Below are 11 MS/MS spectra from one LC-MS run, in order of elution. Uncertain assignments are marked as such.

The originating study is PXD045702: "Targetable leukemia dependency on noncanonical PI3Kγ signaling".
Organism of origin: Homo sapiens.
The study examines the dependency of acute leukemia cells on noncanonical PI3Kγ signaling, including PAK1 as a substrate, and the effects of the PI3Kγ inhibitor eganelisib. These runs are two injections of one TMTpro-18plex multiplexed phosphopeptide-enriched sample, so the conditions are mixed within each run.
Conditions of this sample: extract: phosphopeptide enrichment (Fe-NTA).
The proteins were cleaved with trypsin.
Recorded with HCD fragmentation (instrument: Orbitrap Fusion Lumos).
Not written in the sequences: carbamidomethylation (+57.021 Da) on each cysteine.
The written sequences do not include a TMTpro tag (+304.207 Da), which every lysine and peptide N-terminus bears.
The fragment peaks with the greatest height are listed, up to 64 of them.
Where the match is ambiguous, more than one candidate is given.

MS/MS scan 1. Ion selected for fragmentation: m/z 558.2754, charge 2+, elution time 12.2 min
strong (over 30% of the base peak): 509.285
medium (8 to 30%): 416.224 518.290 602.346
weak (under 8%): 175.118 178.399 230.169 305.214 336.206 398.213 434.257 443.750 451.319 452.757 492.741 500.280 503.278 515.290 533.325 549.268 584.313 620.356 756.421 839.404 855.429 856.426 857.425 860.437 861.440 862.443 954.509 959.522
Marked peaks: 175.118 y1 +R, 416.224 y4 +PGS, 434.257 b1 +E, 533.325 b2 +V, 398.213 y4-H2O, 584.313 y6-H3PO4, 602.346 b3-H3PO4, 756.421 b5-H3PO4, 509.285 parent-H3PO4 2+, 549.268 parent-H2O 2+, 305.214 tag ion
Putative peptide: EVS(ph)PGSR
Estimated probability: 98%
Not ruled out: nothing close

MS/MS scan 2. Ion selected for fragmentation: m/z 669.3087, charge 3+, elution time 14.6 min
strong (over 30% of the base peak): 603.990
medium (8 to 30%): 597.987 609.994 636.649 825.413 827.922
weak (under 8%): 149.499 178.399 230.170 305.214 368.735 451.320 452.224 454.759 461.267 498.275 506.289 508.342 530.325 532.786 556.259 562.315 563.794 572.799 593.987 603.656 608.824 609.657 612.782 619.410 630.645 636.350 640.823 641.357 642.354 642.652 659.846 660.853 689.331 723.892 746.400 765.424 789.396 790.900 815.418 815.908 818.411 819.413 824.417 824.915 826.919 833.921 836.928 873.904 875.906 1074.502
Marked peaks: 451.320 y1 +K, 368.735 y3 2+ +RE, 454.759 y5 2+ +GD, 498.275 y6 2+ +S, 532.786 y7-H3PO4 2+, 640.823 y9-H3PO4 2+, 530.325 b3-H3PO4, 746.400 b5-H3PO4, 636.649 parent-H3PO4 3+, 305.214 tag ion
Putative peptide: GVS(ph)SES(ph)SGDREK
Estimated probability: 75%
Not ruled out: GVS(ph)SESS(ph)GDREK (confidence 10%)
The peaks do not settle the modification site.

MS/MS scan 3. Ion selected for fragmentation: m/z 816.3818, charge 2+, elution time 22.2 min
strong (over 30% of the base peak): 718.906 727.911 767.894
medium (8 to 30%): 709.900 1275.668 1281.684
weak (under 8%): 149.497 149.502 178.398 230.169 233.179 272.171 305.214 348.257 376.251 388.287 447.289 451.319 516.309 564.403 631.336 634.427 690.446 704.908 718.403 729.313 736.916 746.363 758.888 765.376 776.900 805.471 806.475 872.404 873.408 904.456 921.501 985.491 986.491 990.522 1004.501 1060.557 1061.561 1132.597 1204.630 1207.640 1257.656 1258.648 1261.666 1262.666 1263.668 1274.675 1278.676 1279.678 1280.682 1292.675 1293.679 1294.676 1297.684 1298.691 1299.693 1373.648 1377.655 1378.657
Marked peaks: 451.319 y1 +K, 564.403 y2 +L, 376.251 b1 +A, 447.289 b2 +A, 729.313 b4 +S(ph)D, 690.446 y4-H3PO4, 805.471 y5-H3PO4, 516.309 b3-H3PO4, 631.336 b4-H3PO4, 746.363 b5-H3PO4, 348.257 a1, 305.214 tag ion
Putative peptide: AAS(ph)DDGS(ph)LK
Estimated probability: 90%
Not ruled out: nothing close

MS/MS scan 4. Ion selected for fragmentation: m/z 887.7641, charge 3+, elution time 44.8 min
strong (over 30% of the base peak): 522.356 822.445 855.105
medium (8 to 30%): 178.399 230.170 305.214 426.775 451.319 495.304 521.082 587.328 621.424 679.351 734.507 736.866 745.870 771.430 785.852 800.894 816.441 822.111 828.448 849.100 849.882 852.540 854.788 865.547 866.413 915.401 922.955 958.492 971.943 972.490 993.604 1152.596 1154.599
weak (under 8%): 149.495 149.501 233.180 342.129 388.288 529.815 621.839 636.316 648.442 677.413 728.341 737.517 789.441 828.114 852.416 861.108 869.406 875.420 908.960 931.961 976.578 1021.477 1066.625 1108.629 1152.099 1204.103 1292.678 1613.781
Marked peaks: 451.319 y1 +K, 522.356 y2 +A, 621.424 y3 +V, 734.507 y4 +L, 865.547 y5 +M, 993.604 y6 +Q, 1108.629 y7 +D, 737.517 b1 +K, 852.540 b2 +D, 426.775 b2 2+, 495.304 b3 2+ +H, 636.316 b5 2+ +S(ph)D, 976.578 y6-NH3, 1292.678 y9-H3PO4, 529.815 b4-H3PO4 2+, 587.328 b5-H3PO4 2+, 728.341 b7-H3PO4 2+, 785.852 b8-H3PO4 2+, 849.882 b9-H3PO4 2+, 915.401 b10-H3PO4 2+, 971.943 b11-H3PO4 2+, 1021.477 b12-H3PO4 2+, 855.105 parent-H3PO4 3+, 305.214 tag ion
Putative peptide: KDHS(ph)DS(ph)DDQMLVAK
Estimated probability: 99%
Not ruled out: nothing close

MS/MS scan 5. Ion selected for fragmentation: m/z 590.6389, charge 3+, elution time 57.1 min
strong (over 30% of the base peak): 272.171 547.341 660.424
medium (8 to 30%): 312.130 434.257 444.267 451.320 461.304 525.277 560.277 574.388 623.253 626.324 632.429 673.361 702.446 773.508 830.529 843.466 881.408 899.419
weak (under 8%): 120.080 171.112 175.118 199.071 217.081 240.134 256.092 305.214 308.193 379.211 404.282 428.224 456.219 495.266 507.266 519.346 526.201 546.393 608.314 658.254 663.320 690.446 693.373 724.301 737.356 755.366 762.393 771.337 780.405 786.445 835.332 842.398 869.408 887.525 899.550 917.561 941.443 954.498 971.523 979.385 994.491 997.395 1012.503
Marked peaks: 175.118 y1 +R, 272.171 y2 +P, 526.201 y4 +SS(ph), 623.253 y5 +P, 312.130 y5 2+, 724.301 y6 +T, 997.395 y9 +GSE, 434.257 b1 +E, 547.341 b2 +L, 660.424 b3 +I, 773.508 b4 +L, 830.529 b5 +G, 917.561 b6 +S, 428.224 y4-H3PO4, 525.277 y5-H3PO4, 626.324 y6-H3PO4, 755.366 y7-H3PO4, 835.332 y7-H2O, 842.398 y8-H3PO4, 899.419 y9-H3PO4, 979.385 y9-H2O, 1012.503 y10-H3PO4, 899.550 b6-H2O, 519.346 a2, 632.429 a3, 171.112 LG internal, 199.071 SE-H2O internal, 217.081 SE internal, 305.214 tag ion
Putative peptide: ELILGSETPSS(ph)PR
Estimated probability: 90%
Not ruled out: ELILGSETPS(ph)SPR (confidence 5%)
The peaks do not settle the modification site.

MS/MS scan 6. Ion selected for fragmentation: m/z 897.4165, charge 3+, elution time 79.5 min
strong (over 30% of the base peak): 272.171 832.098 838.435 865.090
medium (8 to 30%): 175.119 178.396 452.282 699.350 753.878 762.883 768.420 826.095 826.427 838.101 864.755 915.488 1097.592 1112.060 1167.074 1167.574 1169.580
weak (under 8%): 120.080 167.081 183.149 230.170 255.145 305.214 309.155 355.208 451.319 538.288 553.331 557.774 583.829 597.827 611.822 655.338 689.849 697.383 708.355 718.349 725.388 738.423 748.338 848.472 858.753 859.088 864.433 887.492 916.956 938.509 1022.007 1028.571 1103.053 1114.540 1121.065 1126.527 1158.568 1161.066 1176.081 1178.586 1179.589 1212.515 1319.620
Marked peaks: 175.119 y1 +R, 272.171 y2 +P, 1212.515 y9, 748.338 y12 2+ +PSV, 452.282 b1 +F, 553.331 b2 +T, 697.383 b4 +SG, 768.420 b5 +A, 915.488 b6 +F, 1028.571 b7 +L, 255.145 y2-NH3, 355.208 y3-H3PO4, 1114.540 y9-H3PO4, 557.774 y9-H3PO4 2+, 699.350 y12-H3PO4 2+, 1097.592 b8-H3PO4, 887.492 a6, 864.755 parent-H3PO4 3+, 120.080 imm. F, 305.214 tag ion, 865.090 parent-H3PO4 3+ M+1
Putative peptide: FTSGAFLS(ph)PSVSVQECRT(ph)PR
Estimated probability: 95%
Not ruled out: nothing close

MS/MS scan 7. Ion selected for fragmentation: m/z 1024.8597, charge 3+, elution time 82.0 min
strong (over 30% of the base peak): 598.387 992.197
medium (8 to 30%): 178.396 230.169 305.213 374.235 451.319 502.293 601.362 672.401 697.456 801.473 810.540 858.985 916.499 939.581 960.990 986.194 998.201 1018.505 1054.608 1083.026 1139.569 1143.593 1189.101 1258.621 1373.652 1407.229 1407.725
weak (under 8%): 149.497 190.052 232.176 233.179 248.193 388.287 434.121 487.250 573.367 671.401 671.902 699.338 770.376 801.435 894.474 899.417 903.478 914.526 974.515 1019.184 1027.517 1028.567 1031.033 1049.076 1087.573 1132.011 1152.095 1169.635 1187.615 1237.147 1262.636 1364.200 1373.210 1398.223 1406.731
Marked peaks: 451.319 y1 +K, 598.387 y2 +F, 697.456 y3 +V, 810.540 y4 +I, 939.581 y5 +E, 1054.608 y6 +D, 1169.635 y7 +D, 801.473 y8 2+ +K, 858.985 y9 2+ +D, 916.499 y10 2+ +D, 1031.033 y12 2+ +ND, 1087.573 y13 2+ +L, 1152.095 y14 2+ +E, 1187.615 y15 2+ +A, 1237.147 y16 2+ +V, 699.338 b3 +S(ph)QV, 770.376 b4 +A, 899.417 b5 +E, 1132.011 b14 2+, 502.293 b2-H3PO4, 601.362 b3-H3PO4, 672.401 b4-H3PO4, 801.435 b5-H3PO4, 914.526 b6-H3PO4, 1028.567 b7-H3PO4, 1143.593 b8-H3PO4, 1258.621 b9-H3PO4, 1373.652 b10-H3PO4, 903.478 b11-H3PO4 2+, 960.990 b12-H3PO4 2+, 1018.505 b13-H3PO4 2+, 1083.026 b14-H3PO4 2+, 1139.569 b15-H3PO4 2+, 1189.101 b16-H3PO4 2+, 1262.636 b17-H3PO4 2+, 992.197 parent-H3PO4 3+, 1019.184 parent-NH3 3+, 305.213 tag ion
Putative peptide: S(ph)QVAELNDDDKDDEIVFK
Estimated probability: 99%
Not ruled out: nothing close

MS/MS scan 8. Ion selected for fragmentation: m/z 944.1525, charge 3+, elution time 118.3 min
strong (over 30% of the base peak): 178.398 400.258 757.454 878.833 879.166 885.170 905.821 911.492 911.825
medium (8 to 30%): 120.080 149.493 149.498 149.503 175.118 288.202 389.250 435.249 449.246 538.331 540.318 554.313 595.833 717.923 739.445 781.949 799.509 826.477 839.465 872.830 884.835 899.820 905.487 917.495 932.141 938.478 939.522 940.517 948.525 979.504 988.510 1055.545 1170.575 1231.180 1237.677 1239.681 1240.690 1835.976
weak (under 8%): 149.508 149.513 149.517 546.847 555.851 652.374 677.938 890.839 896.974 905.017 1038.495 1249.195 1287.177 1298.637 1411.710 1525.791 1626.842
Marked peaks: 175.118 y1 +R, 288.202 y2 +L, 389.250 y3 +T, 757.454 y7, 1038.495 y9 +NS(ph), 449.246 b5 2+, 554.313 b7 2+ +PL, 717.923 b10 2+ +TIL, 781.949 b11 2+ +Q, 839.465 b12 2+ +D, 896.974 b13 2+ +D, 739.445 y7-H2O, 826.477 y8-H3PO4, 940.517 y9-H3PO4, 1055.545 y10-H3PO4, 1170.575 y11-H3PO4, 1298.637 y12-H3PO4, 1411.710 y13-H3PO4, 1835.976 y17-H3PO4, 799.509 b5-H3PO4, 400.258 b5-H3PO4 2+, 555.851 b8-H3PO4 2+, 595.833 b8-H2O 2+, 652.374 b9-H2O 2+, 905.017 b14-H3PO4 2+, 988.510 b15-H3PO4 2+, 911.492 parent-H3PO4 3+, 938.478 parent-NH3 3+, 911.825 parent-H3PO4 3+ M+1
Putative peptide: VLGRS(ph)PLTILQDDNS(ph)PGTLTLR
Estimated probability: 98%
Not ruled out: nothing close

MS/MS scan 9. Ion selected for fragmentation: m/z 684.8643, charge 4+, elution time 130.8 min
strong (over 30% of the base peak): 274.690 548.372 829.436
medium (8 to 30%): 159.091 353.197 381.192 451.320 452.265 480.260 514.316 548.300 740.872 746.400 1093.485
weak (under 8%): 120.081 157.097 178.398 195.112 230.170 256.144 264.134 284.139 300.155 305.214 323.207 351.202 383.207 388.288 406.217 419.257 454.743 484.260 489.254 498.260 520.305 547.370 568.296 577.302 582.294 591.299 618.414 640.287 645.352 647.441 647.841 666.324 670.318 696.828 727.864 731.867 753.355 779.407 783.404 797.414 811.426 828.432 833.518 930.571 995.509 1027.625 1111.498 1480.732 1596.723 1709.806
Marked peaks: 451.320 y1 +K, 548.372 y2 +P, 274.690 y2 2+, 647.441 y3 +V, 833.518 y4 +W, 930.571 y5 +P, 1027.625 y6 +P, 514.316 y6 2+, 419.257 b1 +N, 548.300 b2 +E, 645.352 b3 +P, 746.400 b4 +T, 1111.498 b7 +T(ph)PS, 1596.723 b11, 1709.806 b12 +I, 829.436 b5-H3PO4, 1093.485 b7-H2O, 520.305 a2, 195.112 PP internal, 256.144 PW-CO internal, 284.139 PW internal, 300.155 LAD internal, 381.192 PPW internal, 383.207 PWV internal, 480.260 PPWV internal, 670.318 PSWLAD internal, 159.091 imm. W, 305.214 tag ion
Putative peptide: NEPTT(ph)PSWLADIPPWVPK
Estimated probability: 95%
Not ruled out: nothing close

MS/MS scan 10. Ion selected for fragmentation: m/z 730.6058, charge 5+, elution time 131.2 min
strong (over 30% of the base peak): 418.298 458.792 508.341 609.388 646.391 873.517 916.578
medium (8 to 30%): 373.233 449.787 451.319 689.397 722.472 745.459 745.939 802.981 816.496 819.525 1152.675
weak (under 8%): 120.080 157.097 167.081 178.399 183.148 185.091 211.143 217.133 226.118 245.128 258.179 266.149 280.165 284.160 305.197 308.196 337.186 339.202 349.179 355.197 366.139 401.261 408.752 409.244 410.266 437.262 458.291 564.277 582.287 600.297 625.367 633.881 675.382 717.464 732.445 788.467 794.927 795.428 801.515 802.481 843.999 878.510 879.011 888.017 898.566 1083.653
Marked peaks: 451.319 y1 +K, 508.341 y2 +G, 609.388 y3 +T, 305.197 y3 2+, 722.472 y4 +L, 819.525 y5 +P, 410.266 y5 2+, 916.578 y6 +P, 458.792 y6 2+, 418.298 b1 +L, 646.391 b3 +PM, 745.459 b4 +V, 816.496 b5 +A, 873.517 b6 +G, 1083.653 b8 +PL, 801.515 y5-H2O, 401.261 y5-H2O 2+, 898.566 y6-H2O, 449.787 y6-H2O 2+, 1152.675 b9-H3PO4, 717.464 a4, 157.097 SP-CO internal, 167.081 SP-H2O internal, 183.148 PL-CO internal, 185.091 SP internal, 211.143 PL internal, 217.133 PF-CO internal, 226.118 PQ internal, 245.128 PF internal, 266.149 APP internal, 284.160 PSV internal, 308.196 PPL internal, 339.202 PQL internal, 355.197 PSVA internal, 409.244 PPLT internal, 120.080 imm. F
Putative peptide: LPMVAGPLS(ph)PQLLTSPFPSVASSAPPLTGK
Estimated probability: 90%
Not ruled out: nothing close

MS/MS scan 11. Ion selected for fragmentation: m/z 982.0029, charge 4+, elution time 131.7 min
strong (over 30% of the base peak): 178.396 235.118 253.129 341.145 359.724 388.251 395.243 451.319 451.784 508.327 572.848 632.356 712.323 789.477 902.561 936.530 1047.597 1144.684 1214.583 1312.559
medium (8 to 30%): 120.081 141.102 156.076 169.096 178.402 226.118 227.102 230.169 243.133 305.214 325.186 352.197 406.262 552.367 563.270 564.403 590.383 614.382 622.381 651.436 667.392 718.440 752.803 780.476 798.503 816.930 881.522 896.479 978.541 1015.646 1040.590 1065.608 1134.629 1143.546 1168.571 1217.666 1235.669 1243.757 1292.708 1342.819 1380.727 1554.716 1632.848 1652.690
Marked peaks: 451.319 y1 +K, 564.403 y2 +L, 651.436 y3 +S, 780.476 y4 +E, 881.522 y5 +T, 1065.608 y7 +PS, 590.383 b3 +ATL, 718.440 b4 +Q, 789.477 b5 +A, 902.561 b6 +L, 1015.646 b7 +L, 1144.684 b8 +E, 1243.757 b9 +V, 1342.819 b10 +V, 1047.597 y7-H2O, 1134.629 y8-H3PO4, 1235.669 y9-H3PO4, 120.081 imm. F, 305.214 tag ion
Putative peptide: ATLQALLEVVASDDGDVLDSFQTS(ph)PSTESLK
Estimated probability: 75%
Not ruled out: ATLQALLEVVASDDGDVLDSFQTSPS(ph)TESLK (confidence 15%)
The peaks do not settle the modification site.